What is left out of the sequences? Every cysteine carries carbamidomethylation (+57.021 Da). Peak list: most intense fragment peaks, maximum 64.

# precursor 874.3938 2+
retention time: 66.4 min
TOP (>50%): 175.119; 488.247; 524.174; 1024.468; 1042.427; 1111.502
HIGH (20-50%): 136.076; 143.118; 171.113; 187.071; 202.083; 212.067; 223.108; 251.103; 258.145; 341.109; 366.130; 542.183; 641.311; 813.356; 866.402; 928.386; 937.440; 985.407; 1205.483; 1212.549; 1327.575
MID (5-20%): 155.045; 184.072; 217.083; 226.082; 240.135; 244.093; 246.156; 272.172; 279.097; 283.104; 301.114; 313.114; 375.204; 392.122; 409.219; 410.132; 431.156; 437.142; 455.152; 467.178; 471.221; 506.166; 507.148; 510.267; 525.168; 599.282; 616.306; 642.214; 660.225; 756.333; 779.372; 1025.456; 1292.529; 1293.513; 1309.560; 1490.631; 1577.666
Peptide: GLSYDTSSASYQPTDR
Match probability: 0.99
Formula: C73H110N20O30
Calculated monoisotopic mass: 1746.7697 Da
Precursor mass error: +1.9 ppm
Explained intensity: 52%
Bonds covered: 12 of 15
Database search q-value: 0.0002
Protein match: Prion-like (glutamine/asparagine-rich) domain bearing protein pqn-59 (pqn-59, O61708)
Position in protein: 446-461
Stretches of unproven order: G1-L2, P13-D15
Fragment assignments: {"488.25": "y4", "175.12": "y1", "1111.50": "y10", "1024.47": "y9", "866.40": "y7", "1212.55": "y11", "136.08": "imm(Y)", "1327.58": "y12", "223.11": "internal-SY-CO", "937.44": "y8", "143.12": "a2", "171.11": "b2", "258.15": "b3", "366.13": "internal-SYD", "251.10": "internal-SY", "779.37": "y6", "616.31": "y5", "240.14": "b3-H2O", "471.22": "y4-NH3", "1490.63": "y13", "279.10": "internal-YD", "1577.67": "y14", "217.08": "internal-DT", "1309.56": "y12-H2O", "599.28": "y5-NH3", "467.18": "internal-SYDT"}

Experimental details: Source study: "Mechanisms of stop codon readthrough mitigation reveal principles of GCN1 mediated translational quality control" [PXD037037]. Species listed for the study: Caenorhabditis elegans and Homo sapiens. The proteins had been digested by trypsin. For these measurements the instrument was Q Exactive HF and fragmentation was done by HCD.